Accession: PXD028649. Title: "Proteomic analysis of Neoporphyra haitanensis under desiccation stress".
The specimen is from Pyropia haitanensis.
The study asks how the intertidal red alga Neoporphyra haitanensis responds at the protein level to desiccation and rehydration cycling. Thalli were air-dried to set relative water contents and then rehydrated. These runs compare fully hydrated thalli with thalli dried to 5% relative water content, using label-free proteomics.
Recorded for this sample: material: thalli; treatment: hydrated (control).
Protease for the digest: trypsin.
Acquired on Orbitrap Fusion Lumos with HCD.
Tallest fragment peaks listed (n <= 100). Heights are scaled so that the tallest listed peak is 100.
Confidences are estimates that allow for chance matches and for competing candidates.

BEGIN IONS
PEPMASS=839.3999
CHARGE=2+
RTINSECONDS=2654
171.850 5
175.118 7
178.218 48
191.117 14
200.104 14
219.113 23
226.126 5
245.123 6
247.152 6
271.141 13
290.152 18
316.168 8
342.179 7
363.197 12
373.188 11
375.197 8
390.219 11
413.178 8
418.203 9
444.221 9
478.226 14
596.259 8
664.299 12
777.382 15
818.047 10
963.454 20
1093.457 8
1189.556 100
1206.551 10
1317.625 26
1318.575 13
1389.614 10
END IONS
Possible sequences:
* AFAAGAPEWLADDTSR 0.99
Mods: none
Elemental formula: C74H108N20O25
Theoretical neutral mass: 1676.7794 Da
Intensity explained: 62%
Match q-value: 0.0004
Observed mass: 1676.785 Da
Order taken from the database: A1-F2, P7-E8, A11-D12, T14-S15
Interpreted peaks: {"175.118": "y1", "191.117": "a2", "200.104": "internal AAG", "219.113": "b2", "245.123": "y2-NH3", "271.141": "internal AAGA", "290.152": "b3", "363.197": "y3", "418.203": "b5", "478.226": "y4", "664.299": "y6", "777.382": "y7", "963.454": "y8", "1189.556": "y10", "1317.625": "y12"}